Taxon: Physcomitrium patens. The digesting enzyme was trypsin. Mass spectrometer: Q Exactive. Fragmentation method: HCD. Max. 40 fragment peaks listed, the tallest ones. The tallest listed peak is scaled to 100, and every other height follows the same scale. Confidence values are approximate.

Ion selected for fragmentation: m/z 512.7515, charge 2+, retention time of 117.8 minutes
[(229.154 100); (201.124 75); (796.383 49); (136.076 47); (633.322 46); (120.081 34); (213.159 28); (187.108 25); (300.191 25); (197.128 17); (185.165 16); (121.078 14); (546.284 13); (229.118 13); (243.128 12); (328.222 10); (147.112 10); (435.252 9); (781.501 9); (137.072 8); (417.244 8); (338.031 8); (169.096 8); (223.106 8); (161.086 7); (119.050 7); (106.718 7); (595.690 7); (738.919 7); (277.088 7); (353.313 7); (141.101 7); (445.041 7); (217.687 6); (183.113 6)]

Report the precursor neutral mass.
Applying (m/z − 1.00728) × 2 yields 1023.488 Da.

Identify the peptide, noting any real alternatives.
DLYSEIER, 98%

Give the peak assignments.
Y immonium at 136.076, a2 at 201.124, b2 at 229.118, y3 at 417.244, y4 at 546.284, y5 at 633.322, y6 at 796.383

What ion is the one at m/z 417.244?
It is y3 at m/z 417.244: the last 3 residues (IER), charge 1+.

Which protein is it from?
Kinesin motor domain-containing protein (LOC112281910, A0A7I4DR67), residues 374 to 381; the same sequence is also encoded elsewhere (other genes: 1).

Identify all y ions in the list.
y3, y4, y5 and y6.

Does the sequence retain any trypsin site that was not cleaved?
Zero.